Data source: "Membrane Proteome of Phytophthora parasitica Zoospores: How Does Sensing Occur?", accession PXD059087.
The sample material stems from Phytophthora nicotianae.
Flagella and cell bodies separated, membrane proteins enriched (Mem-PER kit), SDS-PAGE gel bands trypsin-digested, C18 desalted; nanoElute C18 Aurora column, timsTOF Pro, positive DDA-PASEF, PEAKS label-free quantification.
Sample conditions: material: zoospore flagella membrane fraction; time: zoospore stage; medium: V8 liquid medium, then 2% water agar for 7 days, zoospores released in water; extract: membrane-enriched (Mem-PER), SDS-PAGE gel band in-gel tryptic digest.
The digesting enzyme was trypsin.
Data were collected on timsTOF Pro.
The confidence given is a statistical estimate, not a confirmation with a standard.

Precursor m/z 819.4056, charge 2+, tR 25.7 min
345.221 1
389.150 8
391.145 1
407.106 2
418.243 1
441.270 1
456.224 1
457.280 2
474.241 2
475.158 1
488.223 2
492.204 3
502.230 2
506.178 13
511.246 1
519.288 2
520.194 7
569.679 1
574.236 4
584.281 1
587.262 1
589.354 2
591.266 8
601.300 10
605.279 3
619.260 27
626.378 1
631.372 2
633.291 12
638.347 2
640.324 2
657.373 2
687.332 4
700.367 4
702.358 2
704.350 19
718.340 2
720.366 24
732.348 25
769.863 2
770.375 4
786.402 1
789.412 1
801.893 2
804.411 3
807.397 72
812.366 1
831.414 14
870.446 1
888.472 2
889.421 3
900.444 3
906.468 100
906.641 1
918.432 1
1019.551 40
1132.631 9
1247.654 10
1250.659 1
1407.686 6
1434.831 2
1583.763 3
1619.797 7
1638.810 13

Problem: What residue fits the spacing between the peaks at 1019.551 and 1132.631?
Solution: The gap equals 113.080 and corresponds to leucine or isoleucine (L/I), which has a residue mass of 113.084.

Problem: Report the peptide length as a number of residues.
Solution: Residue count: 15.

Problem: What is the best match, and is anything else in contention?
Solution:
* VMC[+57.0215]DLIVSSNTSGVR - 99%

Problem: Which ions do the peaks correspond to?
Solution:
389.150: int C[+57.0215]DL
391.145: b3
407.106: int MC[+57.0215]D
418.243: y4
441.270: int DLIV
506.178: b4
519.288: y5
520.194: int MC[+57.0215]DL
591.266: a5
619.260: b5
702.358: y7-H2O
704.350: y13++
720.366: y7
732.348: b6
769.863: y14++
807.397: y8
831.414: b7
900.444: b8-H2O
906.468: y9
918.432: b8
1019.551: y10
1132.631: y11
1247.654: y12
1407.686: y13

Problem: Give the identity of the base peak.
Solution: The ion y9 gives the peak at m/z 906.468; it corresponds to the last 9 residues (VSSNTSGVR), charge 1+.

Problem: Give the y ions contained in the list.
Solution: y4, y5, y7, y8, y9, y10, y11, y12, y13 and y14.

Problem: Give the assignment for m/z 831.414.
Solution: The signal at m/z 831.414 is annotated b7: the first 7 residues (VMCDLIV), charge 1+.